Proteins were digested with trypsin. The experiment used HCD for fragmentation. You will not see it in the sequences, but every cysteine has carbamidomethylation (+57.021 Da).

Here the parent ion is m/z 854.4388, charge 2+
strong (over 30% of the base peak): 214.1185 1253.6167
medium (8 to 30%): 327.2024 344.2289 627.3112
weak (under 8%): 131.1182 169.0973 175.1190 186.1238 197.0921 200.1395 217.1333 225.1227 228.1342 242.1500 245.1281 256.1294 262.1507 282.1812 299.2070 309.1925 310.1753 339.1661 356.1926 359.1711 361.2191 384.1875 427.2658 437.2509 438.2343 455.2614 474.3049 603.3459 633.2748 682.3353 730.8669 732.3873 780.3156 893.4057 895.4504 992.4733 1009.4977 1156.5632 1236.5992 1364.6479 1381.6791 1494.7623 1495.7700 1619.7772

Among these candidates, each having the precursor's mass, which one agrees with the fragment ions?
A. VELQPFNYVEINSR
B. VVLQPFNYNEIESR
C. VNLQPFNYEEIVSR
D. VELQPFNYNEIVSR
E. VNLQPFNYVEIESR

C fits best. The matched b and y ions number 2 for A, 2 for B, 16 for C, 5 for D and 13 for E.

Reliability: confident, 99%
Fragment annotation: 175.1190: y1, 262.1507: y2, 361.2191: y3, 474.3049: y4, 603.3459: y5, 732.3873: y6, 895.4504: y7, 1009.4977: y8, 1156.5632: y9, 1253.6167: y10, 627.3112: y10^2, 1381.6791: y11, 1494.7623: y12, 214.1185: b2, 327.2024: b3, 455.2614: b4, 992.4733: y8-NH3, 1236.5992: y10-NH3, 1364.6479: y11-NH3, 682.3353: y11-H2O^2, 197.0921: b2-NH3, 309.1925: b3-H2O, 310.1753: b3-NH3, 437.2509: b4-H2O, 438.2343: b4-NH3, 186.1238: a2, 299.2070: a3, 427.2658: a4, 200.1395: internal NL-CO, 217.1333: internal PF-CO, 228.1342: internal NL, 242.1500: internal LQ, 245.1281: internal PF, 356.1926: internal NLQ, 359.1711: internal PFN, 780.3156: internal PFNYEE, 1495.7700: y12 M+1